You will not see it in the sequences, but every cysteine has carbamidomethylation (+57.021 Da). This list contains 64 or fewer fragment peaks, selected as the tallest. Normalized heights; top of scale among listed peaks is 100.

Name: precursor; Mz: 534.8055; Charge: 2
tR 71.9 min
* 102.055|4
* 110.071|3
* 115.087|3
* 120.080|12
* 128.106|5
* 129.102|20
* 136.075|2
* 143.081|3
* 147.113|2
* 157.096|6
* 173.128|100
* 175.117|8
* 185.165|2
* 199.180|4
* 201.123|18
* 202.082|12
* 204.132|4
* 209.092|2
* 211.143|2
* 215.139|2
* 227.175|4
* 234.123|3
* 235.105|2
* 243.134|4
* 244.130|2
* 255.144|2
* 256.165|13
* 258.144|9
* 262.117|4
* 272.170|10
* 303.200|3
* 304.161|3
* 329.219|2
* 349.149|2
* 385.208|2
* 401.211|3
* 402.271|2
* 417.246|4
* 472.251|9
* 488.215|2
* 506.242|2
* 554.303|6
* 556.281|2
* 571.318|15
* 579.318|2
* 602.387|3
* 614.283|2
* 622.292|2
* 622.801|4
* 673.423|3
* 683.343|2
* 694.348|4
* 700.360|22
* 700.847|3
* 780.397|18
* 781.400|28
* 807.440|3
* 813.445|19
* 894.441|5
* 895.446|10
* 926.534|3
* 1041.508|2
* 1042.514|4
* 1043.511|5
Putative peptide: AAILEVAEPR - near certain
Elemental formula: C47H81N13O15; Calculated monoisotopic mass: 1067.5975 Da; Share of listed intensity explained: 25%; Protein's organism: Rhizobium johnstonii
Ions assigned:
* 102.055|4 (imm E)
* 110.071|3 (n/a)
* 115.087|3 (a2)
* 120.080|12 (n/a)
* 128.106|5 (n/a)
* 129.102|20 (n/a)
* 136.075|2 (n/a)
* 143.081|3 (b2)
* 147.113|2 (n/a)
* 157.096|6 (n/a)
* 173.128|100 (n/a)
* 175.117|8 (y1)
* 185.165|2 (n/a)
* 199.180|4 (n/a)
* 201.123|18 (n/a)
* 202.082|12 (n/a)
* 204.132|4 (n/a)
* 209.092|2 (n/a)
* 211.143|2 (n/a)
* 215.139|2 (n/a)
* 227.175|4 (n/a)
* 234.123|3 (n/a)
* 235.105|2 (n/a)
* 243.134|4 (n/a)
* 244.130|2 (n/a)
* 255.144|2 (y2-NH3)
* 256.165|13 (b3)
* 258.144|9 (n/a)
* 262.117|4 (n/a)
* 272.170|10 (y2)
* 303.200|3 (n/a)
* 304.161|3 (n/a)
* 329.219|2 (n/a)
* 349.149|2 (n/a)
* 385.208|2 (n/a)
* 401.211|3 (y3)
* 402.271|2 (n/a)
* 417.246|4 (n/a)
* 472.251|9 (y4)
* 488.215|2 (n/a)
* 506.242|2 (n/a)
* 554.303|6 (n/a)
* 556.281|2 (n/a)
* 571.318|15 (y5)
* 579.318|2 (n/a)
* 602.387|3 (n/a)
* 614.283|2 (n/a)
* 622.292|2 (n/a)
* 622.801|4 (n/a)
* 673.423|3 (n/a)
* 683.343|2 (y6-NH3)
* 694.348|4 (n/a)
* 700.360|22 (y6)
* 700.847|3 (n/a)
* 780.397|18 (n/a)
* 781.400|28 (n/a)
* 807.440|3 (n/a)
* 813.445|19 (y7)
* 894.441|5 (n/a)
* 895.446|10 (n/a)
* 926.534|3 (y8)
* 1041.508|2 (n/a)
* 1042.514|4 (n/a)
* 1043.511|5 (n/a)
Probable second peptide in the scan: QIAENAGDEASIVVGK [z=3] - y1 147.113, y2 204.132, y3 303.200, y4 402.271, y6 602.387, y7 673.423

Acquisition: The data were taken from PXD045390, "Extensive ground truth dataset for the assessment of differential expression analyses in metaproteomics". Enzyme: trypsin. Fragmentation by HCD; spectra measured on Orbitrap Exploris 480.